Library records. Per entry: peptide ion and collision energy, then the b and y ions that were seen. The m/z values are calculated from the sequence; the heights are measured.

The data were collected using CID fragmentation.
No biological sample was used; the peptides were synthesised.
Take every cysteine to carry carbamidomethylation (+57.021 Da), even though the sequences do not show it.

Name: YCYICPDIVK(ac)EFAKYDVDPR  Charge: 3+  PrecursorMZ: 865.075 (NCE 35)
• 272.17 — 18 "y2";
• 324.10 — 10 "b2";
• 486.27 — 1 "y4";
• 487.16 — 12 "b3";
• 600.25 — 6 "b4";
• 601.29 — 2 "y5";
• 754.89 — 1 "y12 2+";
• 760.28 — 6 "b5";
• 764.36 — 1 "y6";
• 811.43 — 6 "y13 2+";
• 917.47 — 15 "y15 2+";
• 997.49 — 64 "y16 2+";
• 1054.48 — 45 "b16 2+";
• 1085.44 — 2 "b8";
• 1104.01 — 1 "b17 2+";
• 1135.56 — 100 "y18 2+";
• 1161.53 — 79 "b18 2+";
• 1215.58 — 1 "y19 2+"

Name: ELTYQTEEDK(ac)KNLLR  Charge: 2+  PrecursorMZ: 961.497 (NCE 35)
• 288.20 — 3 "y2";
• 344.18 — 3 "b3";
• 401.29 — 8 "y3";
• 507.24 — 2 "b4";
• 515.33 — 32 "y4";
• 529.30 — 1 "y8 2+";
• 635.30 — 5 "b5";
• 643.42 — 24 "y5";
• 644.35 — 11 "y10 2+";
• 708.38 — 9 "y11 2+";
• 736.35 — 2 "b6";
• 789.91 — 47 "y12 2+";
• 813.53 — 83 "y6";
• 817.90 — 2 "b13 2+";
• 840.43 — 68 "y13 2+";
• 865.39 — 4 "b7";
• 896.98 — 22 "y14 2+";
• 928.56 — 42 "y7";
• 994.44 — 3 "b8";
• 1057.60 — 51 "y8";
• 1109.46 — 12 "b9";
• 1186.64 — 50 "y9";
• 1279.57 — 5 "b10";
• 1287.69 — 100 "y10";
• 1407.66 — 4 "b11";
• 1415.75 — 25 "y11";
• 1521.71 — 3 "b12";
• 1578.81 — 8 "y12";
• 1634.79 — 5 "b13";
• 1679.86 — 4 "y13";
• 1747.87 — 8 "b14"

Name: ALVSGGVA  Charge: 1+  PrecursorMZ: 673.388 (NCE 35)
• 371.23 — 1 "b4";
• 390.20 — 10 "y5";
• 428.25 — 3 "b5";
• 485.27 — 21 "b6";
• 489.27 — 6 "y6";
• 584.34 — 100 "b7";
• 602.35 — 2 "y7"

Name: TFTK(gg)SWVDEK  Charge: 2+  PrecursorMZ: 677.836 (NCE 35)
• 249.12 — 12 "b2";
• 276.16 — 22 "y2";
• 350.17 — 4 "b3";
• 391.18 — 34 "y3";
• 490.25 — 33 "y4";
• 503.25 — 7 "y7 2+";
• 540.26 — 2 "b8 2+";
• 553.78 — 100 "y8 2+";
• 592.31 — 17 "b4";
• 627.31 — 10 "y9 2+";
• 763.36 — 51 "y6";
• 865.42 — 7 "b6";
• 964.49 — 23 "b7";
• 1005.50 — 16 "y7";
• 1079.52 — 46 "b8";
• 1106.55 — 27 "y8";
• 1208.56 — 8 "b9"

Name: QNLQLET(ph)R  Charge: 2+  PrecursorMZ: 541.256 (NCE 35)
• 175.12 — 6 "y1";
• 243.11 — 13 "b2";
• 356.13 — 37 "y2";
• 363.66 — 5 "y5 2+";
• 420.20 — 10 "y6 2+";
• 477.23 — 8 "y7 2+";
• 484.25 — 26 "b4";
• 485.18 — 73 "y3";
• 597.34 — 4 "b5";
• 598.26 — 100 "y4";
• 726.38 — 17 "b6";
• 839.40 — 17 "y6";
• 907.39 — 2 "b7";
• 953.45 — 3 "y7"

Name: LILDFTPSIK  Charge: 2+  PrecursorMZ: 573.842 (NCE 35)
• 227.18 — 26 "b2";
• 260.20 — 4 "y2";
• 340.26 — 5 "b3";
• 347.23 — 4 "y3";
• 404.22 — 2 "y7 2+";
• 444.28 — 13 "y4";
• 455.29 — 11 "b4";
• 460.76 — 9 "y8 2+";
• 517.30 — 11 "y9 2+";
• 545.33 — 100 "y5";
• 602.35 — 9 "b5";
• 692.40 — 17 "y6";
• 703.40 — 10 "b6";
• 800.46 — 2 "b7";
• 807.42 — 25 "y7";
• 887.49 — 3 "b8";
• 920.51 — 87 "y8";
• 1000.57 — 7 "b9";
• 1033.59 — 2 "y9"

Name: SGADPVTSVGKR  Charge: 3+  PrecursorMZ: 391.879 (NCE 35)
• 145.06 — 21 "b2";
• 216.10 — 10 "b3";
• 324.20 — 3 "y6 2+";
• 331.12 — 19 "b4";
• 360.24 — 4 "y3";
• 373.73 — 4 "y7 2+";
• 422.26 — 100 "y8 2+";
• 428.18 — 1 "b5";
• 479.77 — 80 "y9 2+";
• 515.29 — 88 "y10 2+";
• 527.25 — 2 "b6";
• 543.80 — 54 "y11 2+";
• 546.34 — 2 "y5";
• 647.38 — 4 "y6"

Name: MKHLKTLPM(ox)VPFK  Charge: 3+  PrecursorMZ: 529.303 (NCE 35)
• 260.14 — 11 "b2";
• 319.69 — 3 "b5 2+";
• 367.70 — 17 "y6 2+";
• 391.23 — 4 "y3";
• 397.20 — 1 "b3";
• 424.24 — 2 "y7 2+";
• 426.76 — 22 "b7 2+";
• 475.29 — 2 "b8 2+";
• 490.30 — 2 "y4";
• 510.29 — 5 "b4";
• 538.81 — 2 "y9 2+";
• 595.35 — 10 "y10 2+";
• 598.34 — 3 "b10 2+";
• 637.34 — 2 "y5";
• 638.38 — 5 "b5";
• 663.88 — 100 "y11 2+";
• 720.40 — 9 "b12 2+";
• 727.93 — 7 "y12 2+";
• 734.39 — 28 "y6";
• 847.47 — 2 "y7";
• 852.51 — 5 "b7";
• 948.52 — 4 "y8";
• 949.57 — 3 "b8";
• 1076.62 — 3 "y9"

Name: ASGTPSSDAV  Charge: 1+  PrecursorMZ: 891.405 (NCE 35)
• 414.20 — 2 "b5";
• 478.21 — 1 "y5";
• 501.23 — 3 "b6";
• 575.27 — 100 "y6";
• 588.26 — 3 "b7";
• 676.31 — 5 "y7";
• 703.29 — 19 "b8";
• 733.34 — 12 "y8";
• 774.33 — 18 "b9";
• 820.37 — 5 "y9"